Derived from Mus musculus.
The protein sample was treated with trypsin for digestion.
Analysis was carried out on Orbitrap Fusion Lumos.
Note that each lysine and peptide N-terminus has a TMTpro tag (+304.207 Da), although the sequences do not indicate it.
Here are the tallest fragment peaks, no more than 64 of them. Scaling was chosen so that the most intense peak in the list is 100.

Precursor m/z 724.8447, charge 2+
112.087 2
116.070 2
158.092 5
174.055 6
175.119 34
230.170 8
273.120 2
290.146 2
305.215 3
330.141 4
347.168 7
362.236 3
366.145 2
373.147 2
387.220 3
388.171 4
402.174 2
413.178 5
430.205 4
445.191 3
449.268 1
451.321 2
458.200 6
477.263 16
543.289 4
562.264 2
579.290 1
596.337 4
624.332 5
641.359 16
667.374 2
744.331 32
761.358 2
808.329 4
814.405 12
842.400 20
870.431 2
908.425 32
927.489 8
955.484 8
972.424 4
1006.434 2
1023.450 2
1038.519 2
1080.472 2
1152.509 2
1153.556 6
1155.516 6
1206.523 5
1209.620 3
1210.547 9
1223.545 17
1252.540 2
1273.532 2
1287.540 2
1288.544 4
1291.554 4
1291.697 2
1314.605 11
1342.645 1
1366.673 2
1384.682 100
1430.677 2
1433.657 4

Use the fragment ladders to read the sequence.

The neutral mass of the precursor (m/z 724.8447, 2+) is 1447.675 Da.

y ladder from the C-terminus, baseline water + proton = 19.018:
y1 175.119: +156.101 = R
y2 290.146: +115.027 = D
y3 347.168: +57.022 = G
y(n) 972.424: +625.256 = a gap of unknown composition
Delta (MH+ - last y): 476.26 = a mass that would fit D + G, after taking off the terminal +304.21

b series, N-terminal residue first, counted from a proton (1.007):
b1 362.236: +361.229 = G with the terminal +304.21
b2 477.263: +115.027 = D
b3 624.332: +147.069 = F
b(n) 842.400: +218.068 = a mass that would fit A + M(+15.99), or M + S
b(n) 955.484: +113.084 = L/I

From b 955.484, y 347.168 and the neutral mass: 147.04 = M(+15.99)

Partial sequence: GDF[gap 218.068]LM(ox)GDR. Each L may be isoleucine.

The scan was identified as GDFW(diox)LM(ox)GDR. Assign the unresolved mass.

Gap 218.068 -> W(diox) (218.069)
The whole peptide comes to 1447.673 Da, against 1447.675 measured.

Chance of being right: 90%
Fragment annotation:
112.087 → immonium R-NH3
158.092 → y1-NH3
175.119 → y1
273.120 → y2-NH3
290.146 → y2
305.215 → tag ion
330.141 → y3-NH3
347.168 → y3
362.236 → b1
413.178 → y6 2+
430.205 → y4-CH4SO
449.268 → a2
477.263 → b2
543.289 → y5-CH4SO
596.337 → a3
624.332 → b3
761.358 → y6-CH4SO
808.329 → y6-NH3
814.405 → a4
842.400 → b4
908.425 → y7-CH4SO
927.489 → a5
955.484 → b5
972.424 → y7
1023.450 → y8-CH4SO
1038.519 → b6-CH4SO